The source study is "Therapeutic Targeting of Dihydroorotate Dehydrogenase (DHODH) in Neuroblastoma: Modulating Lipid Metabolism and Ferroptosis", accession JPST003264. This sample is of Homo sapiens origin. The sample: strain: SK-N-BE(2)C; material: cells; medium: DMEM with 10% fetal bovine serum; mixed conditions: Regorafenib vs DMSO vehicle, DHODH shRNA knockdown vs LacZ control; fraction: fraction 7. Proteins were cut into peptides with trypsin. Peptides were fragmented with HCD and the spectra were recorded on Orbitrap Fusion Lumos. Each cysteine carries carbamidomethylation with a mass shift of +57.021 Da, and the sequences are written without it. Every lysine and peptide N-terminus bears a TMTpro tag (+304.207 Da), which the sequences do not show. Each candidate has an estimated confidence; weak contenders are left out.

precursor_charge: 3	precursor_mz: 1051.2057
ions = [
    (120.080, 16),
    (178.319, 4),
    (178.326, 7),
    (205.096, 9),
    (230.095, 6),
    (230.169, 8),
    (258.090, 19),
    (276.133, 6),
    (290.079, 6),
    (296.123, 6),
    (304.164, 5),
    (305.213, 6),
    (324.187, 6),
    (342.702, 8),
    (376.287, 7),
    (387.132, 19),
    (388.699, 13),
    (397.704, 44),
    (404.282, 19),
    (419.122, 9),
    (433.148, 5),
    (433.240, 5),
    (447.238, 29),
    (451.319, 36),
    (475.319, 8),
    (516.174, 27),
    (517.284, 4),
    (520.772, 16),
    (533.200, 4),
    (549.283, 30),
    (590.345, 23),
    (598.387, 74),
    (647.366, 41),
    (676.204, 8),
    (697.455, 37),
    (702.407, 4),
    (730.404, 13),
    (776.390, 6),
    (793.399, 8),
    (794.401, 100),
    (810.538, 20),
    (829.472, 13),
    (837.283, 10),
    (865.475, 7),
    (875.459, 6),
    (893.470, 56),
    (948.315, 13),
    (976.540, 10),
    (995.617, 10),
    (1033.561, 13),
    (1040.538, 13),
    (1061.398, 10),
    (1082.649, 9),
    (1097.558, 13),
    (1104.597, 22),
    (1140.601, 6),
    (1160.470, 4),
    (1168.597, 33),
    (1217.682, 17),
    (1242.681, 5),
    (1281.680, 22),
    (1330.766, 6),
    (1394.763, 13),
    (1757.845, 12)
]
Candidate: VADGM(+15.99)VFGALLPCEECSGQLVFK (0.99)
Formula: C127[13C]14H225N29[15N]4O41S3
Theoretical neutral mass: 3150.6049 Da
Explained intensity: 78%
Backbone bonds with an ion: 18 of 22
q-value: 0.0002
Protein's organism: Homo sapiens
Stretches of unproven order: P12-E15, G18-Q19
Ions assigned:
794.401: b5
598.387: y2
893.470: b6
647.366: b4
697.455: y3
451.319: y1
1168.597: b9
516.174: internal-PCEE
590.345: b3
1104.597: b9-CH4SO
1281.680: b10
810.538: y4
258.090: internal-PC
404.282: b1
387.132: internal-PCE
1217.682: b10-CH4SO
120.080: imm(F)
1040.538: b7
730.404: b5-CH4SO
1097.558: b8
829.472: b6-CH4SO
1394.763: b11
1033.561: b8-CH4SO
1757.845: y12
995.617: y6
976.540: b7-CH4SO
1082.649: y7
419.122: internal-CEE
205.096: internal-FG
676.204: internal-PCEEC
475.319: b2
865.475: a6
376.287: a1
276.133: internal-FGA
305.213: cleaved tag
1140.601: a9
1330.766: b11-CH4SO
290.079: internal-CE
230.095: internal-PC-CO
776.390: b5-H2O
875.459: b6-H2O
1242.681: y8
433.148: internal-CSGQ
304.164: internal-VFG